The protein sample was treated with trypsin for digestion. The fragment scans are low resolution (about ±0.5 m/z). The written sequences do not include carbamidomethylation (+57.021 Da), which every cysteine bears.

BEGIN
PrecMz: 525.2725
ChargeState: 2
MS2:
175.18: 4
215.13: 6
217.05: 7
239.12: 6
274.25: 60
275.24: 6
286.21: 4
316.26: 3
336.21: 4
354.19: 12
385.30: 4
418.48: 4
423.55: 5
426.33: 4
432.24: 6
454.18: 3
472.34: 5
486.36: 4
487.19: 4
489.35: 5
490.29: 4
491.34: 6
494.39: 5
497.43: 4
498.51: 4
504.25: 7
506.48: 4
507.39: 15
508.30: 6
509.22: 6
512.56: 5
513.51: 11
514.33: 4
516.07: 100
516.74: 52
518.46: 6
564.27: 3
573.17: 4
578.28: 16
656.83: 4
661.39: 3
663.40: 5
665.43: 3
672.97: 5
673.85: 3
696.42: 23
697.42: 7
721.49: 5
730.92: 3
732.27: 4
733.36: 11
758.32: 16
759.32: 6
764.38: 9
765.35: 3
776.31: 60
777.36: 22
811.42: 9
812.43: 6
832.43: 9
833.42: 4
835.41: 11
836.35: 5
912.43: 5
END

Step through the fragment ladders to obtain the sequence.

A precursor at m/z 525.2725 with charge 2+ means a neutral mass of 1048.530 Da.

y ions: C-terminus first, starting mass water plus a proton (19.018):
y1 175.18: +156.16 = R
y2 274.25: +99.07 = V
y4 486.36: +212.11 = a mass that would fit D + P, or L/I + V
y6 696.42: +210.06 = a mass that would fit L/I + P
y7 811.42: +115.00 = D
y8 912.43: +101.01 = T
Beyond the last y ion, up to the whole peptide (MH+): 137.11 = H

b ladder, read from the N-terminal end, beginning with a proton (1.007):
b2 239.12: +238.11 = a mass that would fit H + T
b3 354.19: +115.07 = D
b5 564.27: +210.08 = a mass that would fit L/I + P
b6 661.39: +97.12 = P
b7 776.31: +114.92 = D
Subtract the last b ion from the whole peptide (MH+, less water): 255.22 = a mass that would fit R + V

Partial sequence: HTD(210.08 Da)PDVR.

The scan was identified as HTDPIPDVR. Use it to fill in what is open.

PI accounts for the 210.08 gap (calc. 210.137).
Calculated mass 1048.530 Da; observed 1048.530 Da.

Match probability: 99%
Fragment assignments: 175.18: y1, 239.12: b2, 274.25: y2, 336.21: b3-H2O, 354.19: b3, 486.36: y4, 516.07: p-H2O^2, 564.27: b5, 661.39: b6, 696.42: y6, 697.42: y6 iso1, 758.32: b7-H2O, 759.32: b7-H2O iso1, 776.31: b7, 777.36: b7 iso1, 811.42: y7, 812.43: y7 iso1, 912.43: y8